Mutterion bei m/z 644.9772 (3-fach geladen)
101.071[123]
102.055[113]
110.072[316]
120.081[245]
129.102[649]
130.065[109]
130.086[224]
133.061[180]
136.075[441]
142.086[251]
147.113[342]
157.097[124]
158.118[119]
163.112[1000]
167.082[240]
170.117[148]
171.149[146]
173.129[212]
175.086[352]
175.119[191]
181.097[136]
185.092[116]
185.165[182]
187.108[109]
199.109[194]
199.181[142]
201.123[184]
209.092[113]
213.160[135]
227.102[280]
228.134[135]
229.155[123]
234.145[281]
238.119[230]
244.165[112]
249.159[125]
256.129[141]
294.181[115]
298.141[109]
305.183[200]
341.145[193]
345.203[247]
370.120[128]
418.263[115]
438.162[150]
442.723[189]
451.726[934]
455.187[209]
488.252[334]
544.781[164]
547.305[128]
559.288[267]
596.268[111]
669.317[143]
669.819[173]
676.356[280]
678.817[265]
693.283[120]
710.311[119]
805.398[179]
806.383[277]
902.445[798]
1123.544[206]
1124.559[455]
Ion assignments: 147.11 -> y1; 234.15 -> y2; 305.18 -> y3; 418.26 -> y4; 547.31 -> y5; 676.36 -> y6; 805.40 -> y7; 902.45 -> y8; 451.73 -> y8++; 678.82 -> y12++; 806.38 -> y15++; 209.09 -> b2; 129.10 -> y1-H2O; 130.09 -> y1-NH3; 201.12 -> y4-NH3++; 442.72 -> y8-H2O++; 669.82 -> y12-H2O++; 488.25 -> b5-H2O; 559.29 -> b6-H2O; 181.10 -> a2; 294.18 -> a3; 238.12 -> int(PSA-H2O); 256.13 -> int(PSA); 298.14 -> int(APE); 341.15 -> int(PEN); 455.19 -> int(PENN); 596.27 -> int(PSAPEN); 101.07 -> imm Q; 102.06 -> imm E
Top hit: (pyro)-QPLPSAPENNPEEELASK
Probability correct: 99%
Competing matches: -
Chemical formula: C83H129N21O32; Mass error: -0.8 ppm; Bond coverage: 11 of 17

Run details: This one is from Homo sapiens. Sample details: extract: multidrug inhibitor bead kinase enrichment; method: 2 m monolithic silica-C18 column, Q Exactive. The proteins underwent trypsin digestion. Method used for fragmentation: HCD.